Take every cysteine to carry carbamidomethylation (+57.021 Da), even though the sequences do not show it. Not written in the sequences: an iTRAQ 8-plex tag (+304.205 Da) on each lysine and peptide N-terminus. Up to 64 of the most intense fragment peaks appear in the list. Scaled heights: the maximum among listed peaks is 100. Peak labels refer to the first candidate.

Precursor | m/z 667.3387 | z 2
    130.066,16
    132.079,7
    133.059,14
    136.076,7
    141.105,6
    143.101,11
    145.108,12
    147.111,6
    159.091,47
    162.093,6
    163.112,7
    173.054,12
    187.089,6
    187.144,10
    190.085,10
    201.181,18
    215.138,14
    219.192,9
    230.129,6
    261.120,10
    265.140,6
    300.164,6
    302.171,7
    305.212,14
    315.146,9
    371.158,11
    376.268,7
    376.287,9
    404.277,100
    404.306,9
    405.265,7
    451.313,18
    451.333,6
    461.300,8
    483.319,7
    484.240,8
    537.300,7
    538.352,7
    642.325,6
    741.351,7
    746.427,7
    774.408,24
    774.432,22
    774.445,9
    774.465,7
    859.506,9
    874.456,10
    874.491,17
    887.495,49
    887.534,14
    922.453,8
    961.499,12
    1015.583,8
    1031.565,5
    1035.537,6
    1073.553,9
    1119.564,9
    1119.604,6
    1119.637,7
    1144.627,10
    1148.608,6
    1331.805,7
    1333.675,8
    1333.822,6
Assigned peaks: 133.059 -> y1, 190.085 -> y2, 261.120 -> y3, 404.277 -> b1, 774.432 -> b5, 887.495 -> b6, 1073.553 -> b7, 1144.627 -> b8, 173.054 -> y2-NH3, 483.319 -> b2-H2O, 376.287 -> a1, 746.427 -> a5, 859.506 -> a6, 315.146 -> WAG internal, 371.158 -> PSGE internal, 484.240 -> PSGEI internal, 159.091 -> immonium W, 305.212 -> whole tag
Assignment: VPSGEIWAGN - 0.99
PTMs: only the fixed ones; Molecular formula: C53[13C]7H92N15[15N]O18; Monoisotopic mass: 1332.6981 Da; Precursor error: -26.4 ppm; Share of listed intensity explained: 47%; Protein match: Gamma carbonic anhydrase 1 (Ahy_B06g086132, A0A444YWV3); Residues: 175-184; Peptide ends: one end was not made by the enzyme; Order not fixed by the main ion series: P2-E5

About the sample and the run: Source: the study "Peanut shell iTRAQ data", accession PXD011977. Sample source (organism): Arachis hypogaea. Experimental condition: run type: fraction series; material: shell; extract: high-pH reversed-phase peptide fraction; itraq channels: mixed treatment conditions. Proteins were digested with trypsin. Spectra from TripleTOF 5600.